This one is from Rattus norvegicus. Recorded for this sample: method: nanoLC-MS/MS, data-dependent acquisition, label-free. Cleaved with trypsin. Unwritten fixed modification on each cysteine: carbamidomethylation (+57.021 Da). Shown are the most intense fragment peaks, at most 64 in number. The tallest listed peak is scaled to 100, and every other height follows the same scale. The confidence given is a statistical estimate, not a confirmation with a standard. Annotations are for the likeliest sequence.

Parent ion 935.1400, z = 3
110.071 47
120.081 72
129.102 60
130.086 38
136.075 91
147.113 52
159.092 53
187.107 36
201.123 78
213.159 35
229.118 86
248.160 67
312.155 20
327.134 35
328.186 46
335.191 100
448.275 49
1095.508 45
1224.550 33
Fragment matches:
ion	m/z
y1	147.113
y2	248.160
y3	335.191
y4	448.275
y9	1095.508
y10	1224.550
b2	229.118
y1-H2O	129.102
y1-NH3	130.086
y3-H2O++	159.092
b3-H2O	312.155
a2	201.123
int. LV	213.159
int. YY	327.134
int. VLD	328.186
Y immonium	136.075
Possible sequences:
- VETATIYYLVLDVVESDCWVLSTK, 90%
Modified residues: only the fixed ones; Molecular formula: C128H199N27O41S; Error: -2.0 ppm; Share of listed intensity explained: 85%; Bond coverage: 7 of 23; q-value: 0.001; Protein: Histidine-rich glycoprotein (Hrg, Q99PS8); Precursor neutral mass: 2802.398 Da; Order taken from the database: V1-E2, T3-V14, S16-V20